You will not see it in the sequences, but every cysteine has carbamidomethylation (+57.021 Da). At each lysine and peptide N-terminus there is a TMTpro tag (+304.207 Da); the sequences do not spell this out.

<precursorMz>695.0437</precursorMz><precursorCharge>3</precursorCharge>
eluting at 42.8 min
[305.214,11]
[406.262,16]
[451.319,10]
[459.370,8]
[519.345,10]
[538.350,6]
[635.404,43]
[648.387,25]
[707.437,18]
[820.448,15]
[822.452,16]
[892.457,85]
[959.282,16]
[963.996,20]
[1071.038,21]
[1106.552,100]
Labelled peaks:
451.319,y1
538.350,y2
635.404,y3
406.262,b1
519.345,b2
648.387,b3
892.457,b5
1106.552,b7
305.214,intact tag
Leading candidate: TLEEDVDDRAPSK
Confidence: confident
Modifications: only the fixed ones; Chemical formula: C76[13C]14H149N19[15N]4O32; Error: +0.1 ppm; Explained intensity: 73%; Cleavages seen: 8 of 12; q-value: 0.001; Organism: Homo sapiens; Precursor neutral mass: 2082.109 Da; Order not fixed by the main ion series: E4-D5, V6-D7, D8-A10

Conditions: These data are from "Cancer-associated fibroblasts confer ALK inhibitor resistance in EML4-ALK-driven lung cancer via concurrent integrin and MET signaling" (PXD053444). The sample material stems from Homo sapiens. Experimental condition: run type: fraction series; extract: whole proteome (no phospho-enrichment); tmt channels: vehicle (DMSO) or ALK inhibitor (AL1), monoculture or coculture with fibroblasts, 4 replicates each; fraction: 05. Digestion protease: trypsin. The peptides were measured on Q Exactive.